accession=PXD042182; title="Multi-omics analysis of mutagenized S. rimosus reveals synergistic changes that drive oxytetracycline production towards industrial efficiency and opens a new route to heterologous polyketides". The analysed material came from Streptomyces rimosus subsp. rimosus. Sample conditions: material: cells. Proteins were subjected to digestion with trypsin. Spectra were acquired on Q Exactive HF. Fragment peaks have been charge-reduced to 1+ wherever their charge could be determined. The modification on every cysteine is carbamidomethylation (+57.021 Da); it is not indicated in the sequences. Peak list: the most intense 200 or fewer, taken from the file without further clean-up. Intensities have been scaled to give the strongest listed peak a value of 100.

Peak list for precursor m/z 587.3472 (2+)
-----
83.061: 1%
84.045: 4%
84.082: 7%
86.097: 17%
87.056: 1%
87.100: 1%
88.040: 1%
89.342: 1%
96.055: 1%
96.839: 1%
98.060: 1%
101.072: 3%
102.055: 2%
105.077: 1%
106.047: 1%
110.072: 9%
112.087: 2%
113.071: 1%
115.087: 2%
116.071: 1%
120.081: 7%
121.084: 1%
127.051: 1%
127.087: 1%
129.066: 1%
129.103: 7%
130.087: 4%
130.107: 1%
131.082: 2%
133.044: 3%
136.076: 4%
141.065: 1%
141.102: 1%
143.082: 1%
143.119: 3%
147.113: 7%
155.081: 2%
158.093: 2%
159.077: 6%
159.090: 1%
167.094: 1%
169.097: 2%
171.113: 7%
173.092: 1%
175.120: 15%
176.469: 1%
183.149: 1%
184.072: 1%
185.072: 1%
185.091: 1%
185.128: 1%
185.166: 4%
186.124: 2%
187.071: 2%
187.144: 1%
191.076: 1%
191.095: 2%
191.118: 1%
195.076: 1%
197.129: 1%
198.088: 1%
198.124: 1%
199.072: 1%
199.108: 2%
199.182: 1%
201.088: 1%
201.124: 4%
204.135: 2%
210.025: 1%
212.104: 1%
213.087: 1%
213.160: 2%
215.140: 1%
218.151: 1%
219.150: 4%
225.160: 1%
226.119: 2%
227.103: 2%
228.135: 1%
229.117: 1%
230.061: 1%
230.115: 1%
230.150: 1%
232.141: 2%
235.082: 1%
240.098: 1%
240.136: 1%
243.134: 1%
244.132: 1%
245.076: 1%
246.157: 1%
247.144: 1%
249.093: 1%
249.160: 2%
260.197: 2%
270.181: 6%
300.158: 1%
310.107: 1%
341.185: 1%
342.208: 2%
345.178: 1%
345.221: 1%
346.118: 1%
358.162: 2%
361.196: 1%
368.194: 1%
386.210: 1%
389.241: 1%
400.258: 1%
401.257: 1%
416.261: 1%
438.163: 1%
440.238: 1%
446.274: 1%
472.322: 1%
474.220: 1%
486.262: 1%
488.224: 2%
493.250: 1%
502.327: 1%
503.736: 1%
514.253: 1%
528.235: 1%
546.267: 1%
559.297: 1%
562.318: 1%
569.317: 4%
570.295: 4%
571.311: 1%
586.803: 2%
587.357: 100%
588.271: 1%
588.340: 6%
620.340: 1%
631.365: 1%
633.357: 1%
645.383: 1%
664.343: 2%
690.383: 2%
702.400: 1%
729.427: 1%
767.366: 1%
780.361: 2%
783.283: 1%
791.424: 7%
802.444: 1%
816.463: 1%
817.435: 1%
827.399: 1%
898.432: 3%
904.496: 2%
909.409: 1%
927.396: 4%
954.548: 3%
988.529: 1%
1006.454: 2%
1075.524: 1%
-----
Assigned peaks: y1 +K = 147.11 | y2 +G = 204.14 | y6 = 562.32 | y7 +A = 633.36 | y8 +G = 690.38 | y9 +T = 791.42 | y10 +I = 904.50 | b2 +AV = 171.11 | b3 +V = 270.18 | y1-18 = 129.10 | y1-17 = 130.09 | y2-18 = 186.12 | a2 = 143.12 | TGA-18 internal = 212.10 | GLG internal = 228.14 | TGA internal = 230.12 | imm(K-17) = 84.08 | imm(L/I) = 86.10 | imm(L/I) isotope = 87.10 | y1-18 isotope = 130.11
First choice: AVVITGASTGLGK (prob. 0.99)
Chemical formula: C51H92N14O17
Theoretical neutral mass: 1172.6765 Da
Mass error: +2.9 ppm
Source protein: Diacetyl reductase [(S)-acetoin forming] (budC3, A0ABY3ZDU5)
Taxon: Streptomyces rimosus